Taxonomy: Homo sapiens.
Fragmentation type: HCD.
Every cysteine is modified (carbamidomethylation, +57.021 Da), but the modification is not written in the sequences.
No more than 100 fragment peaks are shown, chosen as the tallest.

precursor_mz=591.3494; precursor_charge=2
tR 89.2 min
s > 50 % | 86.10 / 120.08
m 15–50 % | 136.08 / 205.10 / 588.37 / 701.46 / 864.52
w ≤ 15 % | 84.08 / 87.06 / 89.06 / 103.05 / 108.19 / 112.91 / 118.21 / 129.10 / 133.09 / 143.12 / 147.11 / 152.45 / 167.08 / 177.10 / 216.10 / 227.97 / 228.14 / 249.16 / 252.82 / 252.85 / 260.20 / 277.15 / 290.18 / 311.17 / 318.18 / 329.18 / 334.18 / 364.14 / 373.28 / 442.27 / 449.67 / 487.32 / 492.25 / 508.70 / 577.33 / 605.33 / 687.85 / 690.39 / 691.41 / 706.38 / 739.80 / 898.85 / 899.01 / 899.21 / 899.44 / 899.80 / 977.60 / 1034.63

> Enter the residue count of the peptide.
It has 10 residues.

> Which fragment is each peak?
y1 +K at 147.11; y2 +L at 260.20; y3 +I at 373.28; y4 +N at 487.32; y5 +T at 588.37; y6 +L at 701.46; y7 +Y at 864.52; y8 +I at 977.60; y9 +G at 1034.63; b2 +FG at 205.10; b3 +I at 318.18; y1-H2O at 129.10; a2 at 177.10; a3 at 290.18; int TN at 216.10; int NI at 228.14; int IY-CO at 249.16; int IY at 277.15; int LTN-H2O at 311.17; int LTN at 329.18; int GIY at 334.18; int LTNI at 442.27; int YLTN at 492.25; imm K-NH3 at 84.08; imm L/I at 86.10; imm N at 87.06; imm F at 120.08; imm Y at 136.08

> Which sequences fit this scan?
FGIYLTNILK
Estimated probability: 99%

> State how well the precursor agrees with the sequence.
Computed m/z 591.3501, giving -1.1 ppm error.

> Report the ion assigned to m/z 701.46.
You are looking at y6 at m/z 701.46, which corresponds to the last 6 residues (LTNILK), charge 1+.

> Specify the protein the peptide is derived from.
Son of sevenless homolog 1 (SOS1, Q07889), residues 930 to 939 (shared; other genes: 1).

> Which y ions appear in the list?
y1, y2, y3, y4, y5, y6, y7, y8 and y9.